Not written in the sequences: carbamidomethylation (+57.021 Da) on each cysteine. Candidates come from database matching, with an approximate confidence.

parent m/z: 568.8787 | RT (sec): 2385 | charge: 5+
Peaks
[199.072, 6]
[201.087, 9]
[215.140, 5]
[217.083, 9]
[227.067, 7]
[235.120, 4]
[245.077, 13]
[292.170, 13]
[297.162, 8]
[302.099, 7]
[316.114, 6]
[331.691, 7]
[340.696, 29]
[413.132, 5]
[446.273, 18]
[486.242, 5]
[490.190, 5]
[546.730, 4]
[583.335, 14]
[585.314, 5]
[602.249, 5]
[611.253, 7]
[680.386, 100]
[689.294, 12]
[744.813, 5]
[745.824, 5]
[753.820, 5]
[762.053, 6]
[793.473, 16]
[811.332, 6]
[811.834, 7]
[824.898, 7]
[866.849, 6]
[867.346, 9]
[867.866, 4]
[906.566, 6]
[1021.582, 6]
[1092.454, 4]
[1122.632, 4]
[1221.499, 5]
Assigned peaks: y6 at 680.386; y6++ at 340.696; y4 at 446.273; y7 at 793.473; y5 at 583.335; internal ED at 245.077; y5++ at 292.170; internal AE at 201.087; internal TD at 217.083; internal ED-H2O at 227.067; internal DEG at 302.099; y14++ at 824.898; y6-H2O++ at 331.691; y9 at 1021.582; internal AED at 316.114; internal TD-H2O at 199.072; internal TL at 215.140; internal PH at 235.120; y10 at 1122.632
Plausible peptides:
1. LAEDEGVELHVHNDCTDILPHGTLR: 90%
PTMs: only the fixed ones
Chemical formula: C120H190N36O42S
Theoretical neutral mass: 2839.3559 Da
Error: +0.4 ppm
Share of listed intensity explained: 69%
Bond coverage: 7 of 24
Source protein: GCS light chain (FUG_LOCUS506485, A0A2H3H1I5)
Residues: 229-253
Taxon: Gibberella zeae
Precursor neutral mass: 2839.357 Da
Order not shown by the fragments: L1-V11, H12-C15, D17-I18, G22-R25

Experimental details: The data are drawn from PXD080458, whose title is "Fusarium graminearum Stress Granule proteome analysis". The biological source of the sample is Fusarium graminearum. Sample details: extract: stress granule-enriched fraction. Enzymatic digestion was performed using trypsin. MS used: Q Exactive.